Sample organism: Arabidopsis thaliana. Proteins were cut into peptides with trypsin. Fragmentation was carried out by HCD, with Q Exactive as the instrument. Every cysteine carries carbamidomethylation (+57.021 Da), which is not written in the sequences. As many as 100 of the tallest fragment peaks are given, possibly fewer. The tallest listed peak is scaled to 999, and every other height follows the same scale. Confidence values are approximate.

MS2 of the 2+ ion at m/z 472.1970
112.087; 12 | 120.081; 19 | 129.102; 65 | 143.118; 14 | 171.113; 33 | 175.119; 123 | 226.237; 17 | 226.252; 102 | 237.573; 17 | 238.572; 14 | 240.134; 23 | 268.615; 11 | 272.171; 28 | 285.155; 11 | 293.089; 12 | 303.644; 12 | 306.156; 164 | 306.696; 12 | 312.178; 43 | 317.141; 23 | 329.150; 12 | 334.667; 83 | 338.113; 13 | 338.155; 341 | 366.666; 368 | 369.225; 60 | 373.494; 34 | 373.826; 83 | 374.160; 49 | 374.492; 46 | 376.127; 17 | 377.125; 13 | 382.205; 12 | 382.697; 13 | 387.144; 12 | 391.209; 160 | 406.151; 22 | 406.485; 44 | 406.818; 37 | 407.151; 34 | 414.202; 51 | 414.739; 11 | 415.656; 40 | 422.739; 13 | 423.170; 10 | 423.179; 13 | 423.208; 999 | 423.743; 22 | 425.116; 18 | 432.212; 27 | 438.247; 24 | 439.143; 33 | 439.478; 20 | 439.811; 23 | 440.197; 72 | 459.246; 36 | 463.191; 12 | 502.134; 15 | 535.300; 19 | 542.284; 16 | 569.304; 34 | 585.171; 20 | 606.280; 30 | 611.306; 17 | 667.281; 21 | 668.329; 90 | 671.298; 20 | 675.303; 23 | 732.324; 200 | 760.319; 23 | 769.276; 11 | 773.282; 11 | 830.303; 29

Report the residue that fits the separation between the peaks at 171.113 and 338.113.
Subtraction gives 167.000, which matches the residue mass of serine (S) with phosphorylation (166.998).

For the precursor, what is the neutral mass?
942.379 Da; that is (m/z − 1.00728) times 2.

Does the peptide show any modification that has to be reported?
Yes, it bears phosphorylation on S3 and oxidation on M4.

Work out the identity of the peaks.
175.119 = y(1) | 312.178 = y(2) | 459.246 = y(3) | 606.280 = y(4) | 303.644 = y(4)^2 | 773.282 = y(5) | 387.144 = y(5)^2 | 830.303 = y(6) | 415.656 = y(6)^2 | 171.113 = b(2) | 338.113 = b(3) | 769.276 = b(6) | 542.284 = y(4)-CH4SO | 675.303 = y(5)-H3PO4 | 338.155 = y(5)-H3PO4^2 | 732.324 = y(6)-H3PO4 | 366.666 = y(6)-H3PO4^2 | 240.134 = b(3)-H3PO4 | 671.298 = b(6)-H3PO4 | 143.118 = a(2) | 423.208 = precursor-H3PO4^2 | 440.197 = precursor-CH4SO^2 | 463.191 = precursor-H2O^2 | 112.087 = immonium R-NH3 | 120.081 = immonium F

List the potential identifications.
1. IGS(ph)M(ox)FHR (prob. 99%)

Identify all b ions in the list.
b2, b3 and b6.

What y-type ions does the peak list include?
y1, y2, y3, y4, y5 and y6.

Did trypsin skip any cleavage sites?
Missed cleavages: none.

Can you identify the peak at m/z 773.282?
m/z 773.282, ion y(5), the last 5 residues (SMFHR), charge 1+.